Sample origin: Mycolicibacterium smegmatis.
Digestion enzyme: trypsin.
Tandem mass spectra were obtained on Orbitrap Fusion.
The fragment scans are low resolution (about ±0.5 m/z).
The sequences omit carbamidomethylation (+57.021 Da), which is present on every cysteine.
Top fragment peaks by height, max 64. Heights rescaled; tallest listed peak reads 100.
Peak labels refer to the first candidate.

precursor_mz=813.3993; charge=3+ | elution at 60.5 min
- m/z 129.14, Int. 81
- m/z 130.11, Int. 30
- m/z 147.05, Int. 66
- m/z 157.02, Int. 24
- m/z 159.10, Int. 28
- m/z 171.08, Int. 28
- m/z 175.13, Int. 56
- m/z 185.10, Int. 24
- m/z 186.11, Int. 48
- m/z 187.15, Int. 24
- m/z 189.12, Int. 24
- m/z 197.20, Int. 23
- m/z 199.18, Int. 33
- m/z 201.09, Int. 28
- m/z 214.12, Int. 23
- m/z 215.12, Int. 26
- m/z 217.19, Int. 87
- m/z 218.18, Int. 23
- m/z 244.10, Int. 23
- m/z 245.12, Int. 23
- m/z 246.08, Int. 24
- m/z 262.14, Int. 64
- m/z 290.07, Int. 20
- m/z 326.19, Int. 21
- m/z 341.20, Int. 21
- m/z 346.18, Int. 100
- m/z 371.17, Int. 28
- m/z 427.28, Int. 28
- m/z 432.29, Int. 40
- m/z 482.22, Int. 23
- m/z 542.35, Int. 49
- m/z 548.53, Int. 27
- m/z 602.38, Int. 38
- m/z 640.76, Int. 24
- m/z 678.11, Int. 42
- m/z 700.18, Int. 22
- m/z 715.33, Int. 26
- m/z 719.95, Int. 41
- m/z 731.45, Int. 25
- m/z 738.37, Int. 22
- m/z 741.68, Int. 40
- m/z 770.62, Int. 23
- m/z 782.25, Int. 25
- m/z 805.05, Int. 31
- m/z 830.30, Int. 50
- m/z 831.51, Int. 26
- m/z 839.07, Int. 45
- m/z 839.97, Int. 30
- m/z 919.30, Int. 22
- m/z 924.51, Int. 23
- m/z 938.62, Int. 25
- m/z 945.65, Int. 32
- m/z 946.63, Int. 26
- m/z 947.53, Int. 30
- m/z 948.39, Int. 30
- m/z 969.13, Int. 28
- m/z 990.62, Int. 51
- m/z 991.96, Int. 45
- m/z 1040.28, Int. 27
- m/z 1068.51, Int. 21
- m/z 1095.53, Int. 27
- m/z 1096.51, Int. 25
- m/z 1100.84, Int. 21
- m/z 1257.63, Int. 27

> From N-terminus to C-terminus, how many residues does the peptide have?
22 residues long.

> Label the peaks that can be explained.
147.05 [y(1)]; 262.14 [y(2)]; 432.29 [y(4)]; 602.38 [y(6)]; 731.45 [y(7)]; 1095.53 [y(10)]; 548.53 [y(10)(2+)]; 719.95 [y(13)(2+)]; 770.62 [y(14)(2+)]; 839.07 [y(15)(2+)]; 990.62 [y(18)(2+)]; 741.68 [y(20)(3+)]; 217.19 [b(2)]; 346.18 [b(3)]; 805.05 [b(14)(2+)]; 919.30 [b(16)(2+)]; 947.53 [b(17)(2+)]; 129.14 [y(1)-18]; 244.10 [y(2)-18]; 245.12 [y(2)-17]; 938.62 [b(17)-18(2+)]; 189.12 [a(2)]

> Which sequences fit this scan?
TDELDSTHTPVFHQVEGLAVDK
ID confidence: 99%
Close rivals: none in contention